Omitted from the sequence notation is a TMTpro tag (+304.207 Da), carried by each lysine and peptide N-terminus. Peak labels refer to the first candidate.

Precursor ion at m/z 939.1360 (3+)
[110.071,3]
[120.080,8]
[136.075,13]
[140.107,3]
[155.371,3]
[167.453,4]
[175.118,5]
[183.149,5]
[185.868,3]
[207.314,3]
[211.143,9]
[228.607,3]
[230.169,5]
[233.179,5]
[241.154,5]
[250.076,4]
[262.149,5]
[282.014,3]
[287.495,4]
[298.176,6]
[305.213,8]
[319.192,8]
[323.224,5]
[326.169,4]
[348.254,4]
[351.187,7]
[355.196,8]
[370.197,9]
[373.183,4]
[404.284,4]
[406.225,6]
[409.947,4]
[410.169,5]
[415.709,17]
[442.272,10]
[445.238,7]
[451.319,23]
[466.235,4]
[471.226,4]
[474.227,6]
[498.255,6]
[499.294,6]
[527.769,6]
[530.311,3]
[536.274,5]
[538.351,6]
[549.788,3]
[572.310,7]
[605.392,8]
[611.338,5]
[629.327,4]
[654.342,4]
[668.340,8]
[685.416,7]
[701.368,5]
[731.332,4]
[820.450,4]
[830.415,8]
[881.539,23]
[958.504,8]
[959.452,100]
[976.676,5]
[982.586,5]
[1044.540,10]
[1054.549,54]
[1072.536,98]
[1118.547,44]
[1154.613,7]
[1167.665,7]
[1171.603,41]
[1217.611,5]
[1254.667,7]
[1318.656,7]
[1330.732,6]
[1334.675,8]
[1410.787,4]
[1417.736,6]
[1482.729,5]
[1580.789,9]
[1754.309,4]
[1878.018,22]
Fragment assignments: 959.452 -> b5, 1072.536 -> b6, 1054.549 -> y9-CH4SO, 1118.547 -> y9, 1171.603 -> b7, 415.709 -> b4++, 136.075 -> Y immonium, 1044.540 -> a6, 442.272 -> b1, 211.143 -> PL internal, 1580.789 -> y13-CH4SO, 1334.675 -> b8, 830.415 -> b4, 305.213 -> whole tag, 1318.656 -> y11, 351.187 -> b3++, 1254.667 -> y11-CH4SO, 1417.736 -> y12-CH4SO, 527.769 -> b6-H2O++, 499.294 -> b2, 298.176 -> TVP internal, 474.227 -> y4-CH4SO, 183.149 -> PL-CO internal, 262.149 -> y2, 1217.611 -> y10, 175.118 -> y1, 701.368 -> b3, 471.226 -> b5-H2O++, 731.332 -> y6-CH4SO, 373.183 -> y3-H2O, 110.071 -> H immonium
ID: HGW[+15.9949]EELVYYTVPLIQEM[+15.9949]ESR
Est. probability: 0.80
Also possible: HGW[+15.9949]EELVYYTVP[+15.9949]LIQEMESR - 0.10
Protein: Protein NipSnap homolog 2 (Nipsnap2, O55126)
Protein's organism: Mus musculus

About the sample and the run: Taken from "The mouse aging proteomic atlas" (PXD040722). The material is from Mus musculus. Conditions of this sample: strain: C57BL/6J; genotype: wild type; mixed in run: ages 6, 15, 24 and 30 months. The proteins underwent trypsin digestion. Spectra from Orbitrap Fusion Lumos.